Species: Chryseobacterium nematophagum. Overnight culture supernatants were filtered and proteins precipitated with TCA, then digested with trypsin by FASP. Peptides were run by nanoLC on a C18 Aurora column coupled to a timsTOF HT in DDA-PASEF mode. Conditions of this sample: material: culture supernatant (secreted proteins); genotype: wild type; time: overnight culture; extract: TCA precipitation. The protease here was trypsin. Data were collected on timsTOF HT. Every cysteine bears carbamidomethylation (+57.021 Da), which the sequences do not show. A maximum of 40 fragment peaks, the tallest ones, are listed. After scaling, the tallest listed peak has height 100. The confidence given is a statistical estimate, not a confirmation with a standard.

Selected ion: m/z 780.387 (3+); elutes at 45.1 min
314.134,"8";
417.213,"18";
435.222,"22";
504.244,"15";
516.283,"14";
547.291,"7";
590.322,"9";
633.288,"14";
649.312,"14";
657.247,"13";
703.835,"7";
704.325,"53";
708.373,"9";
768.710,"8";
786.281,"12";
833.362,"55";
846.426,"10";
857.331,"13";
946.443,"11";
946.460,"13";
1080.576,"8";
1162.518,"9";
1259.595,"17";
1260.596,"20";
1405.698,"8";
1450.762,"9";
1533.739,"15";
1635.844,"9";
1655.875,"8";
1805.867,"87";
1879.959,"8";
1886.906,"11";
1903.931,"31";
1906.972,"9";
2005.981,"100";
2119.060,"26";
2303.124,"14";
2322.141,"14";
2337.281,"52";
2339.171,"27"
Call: GYLTVDGVKFPSEIEAEGN[Deamidated]GQK, moderate; else GYLTVDGVKFPSEIEAEGNGQ[Deamidated]K, very low
The doubt is over which residue is modified.
Interpreted peaks, taking the likeliest candidate: 314.134 [internal PSE] | 417.213 [b4-H2O] | 435.222 [b4] | 504.244 [y5] | 516.283 [b5-H2O] | 633.288 [y6] | 649.312 [b6] | 703.835 [y13 2+] | 704.325 [y7] | 833.362 [y8] | 946.443 [y9] | 1080.576 [b10] | 1162.518 [y11] | 1259.595 [y12] | 1260.596 [y12 isotope] | 1635.844 [b15] | 1805.867 [y17] | 1886.906 [y18-H2O] | 2005.981 [y19] | 2119.060 [y20]